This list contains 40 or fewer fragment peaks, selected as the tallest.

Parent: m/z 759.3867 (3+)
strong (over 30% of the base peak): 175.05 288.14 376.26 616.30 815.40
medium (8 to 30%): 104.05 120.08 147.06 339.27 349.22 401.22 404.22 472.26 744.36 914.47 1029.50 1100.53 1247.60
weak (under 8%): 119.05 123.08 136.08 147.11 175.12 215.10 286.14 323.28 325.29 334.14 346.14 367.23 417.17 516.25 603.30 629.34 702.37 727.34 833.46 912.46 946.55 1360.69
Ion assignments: 175.12 = y(1), 404.22 = y(3), 616.30 = y(5), 744.36 = y(6), 815.40 = y(7), 914.47 = y(8), 1029.50 = y(9), 1100.53 = y(10), 1247.60 = y(11), 1360.69 = y(12), 175.05 = b(1), 288.14 = b(2), 401.22 = b(3), 472.26 = b(4), 603.30 = b(5), 702.37 = b(6), 727.34 = y(6)-NH3, 147.06 = a(1), 215.10 = VD internal, 286.14 = ADV internal, 334.14 = FAD internal, 346.14 = MVD internal, 104.05 = immonium M, 120.08 = immonium F
Rank 1: [Carbamyl]-MLIAMVDVIFADVAQPDQTR
Confidence: firm, 99%
Formula: C99H162N26O31S2 | Precursor mass error: +1.8 ppm | Share of listed intensity explained: 70% | Backbone bonds with an ion: 16 of 19 | Protein match: rRNA 2'-O-methyltransferase fibrillarin (FBL, P22087) | Protein's organism: Homo sapiens

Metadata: The sample is from Homo sapiens. Experimental condition: material: cell line; strain: SNU119. The digestion used trypsin. Fragmentation was done with HCD.